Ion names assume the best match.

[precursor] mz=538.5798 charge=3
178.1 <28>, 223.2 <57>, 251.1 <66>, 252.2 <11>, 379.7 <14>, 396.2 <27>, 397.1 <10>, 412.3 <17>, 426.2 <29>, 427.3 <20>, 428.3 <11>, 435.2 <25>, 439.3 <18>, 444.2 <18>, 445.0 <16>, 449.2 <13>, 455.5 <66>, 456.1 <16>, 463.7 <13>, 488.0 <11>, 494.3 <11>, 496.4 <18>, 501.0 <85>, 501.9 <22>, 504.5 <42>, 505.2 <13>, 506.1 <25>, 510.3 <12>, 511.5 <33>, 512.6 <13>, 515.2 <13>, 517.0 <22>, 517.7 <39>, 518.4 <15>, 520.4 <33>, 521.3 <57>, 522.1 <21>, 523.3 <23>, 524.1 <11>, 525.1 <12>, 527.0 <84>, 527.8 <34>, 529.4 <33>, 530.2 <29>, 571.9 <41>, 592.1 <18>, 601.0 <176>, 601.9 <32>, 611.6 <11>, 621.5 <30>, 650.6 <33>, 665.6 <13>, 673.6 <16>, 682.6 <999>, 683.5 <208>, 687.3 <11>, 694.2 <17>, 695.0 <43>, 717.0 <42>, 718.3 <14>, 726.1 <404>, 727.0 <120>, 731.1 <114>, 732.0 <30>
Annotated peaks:
y8(2+): 501.0
y10(2+): 601.0
y11(2+): 682.6
y12(2+): 726.1
b2: 251.1
y4-NH3: 523.3
b3-H2O: 396.2
a2: 223.2
b3-H2O 13C: 397.1
Call: YSYEALEM[Oxidation]ALHDR - almost certain, 99%
Error: -1.0 ppm
Cleavages seen: 4 of 12
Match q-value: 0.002
Measured neutral mass: 1612.718 Da

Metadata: The origin of the sample is Clostridioides difficile 050-P50-2011. The peptides come from proteins digested with trypsin. Precursors were fragmented using CID; instrument: LTQ Orbitrap Elite. Fragment masses are of low resolution, good to about 0.5 m/z.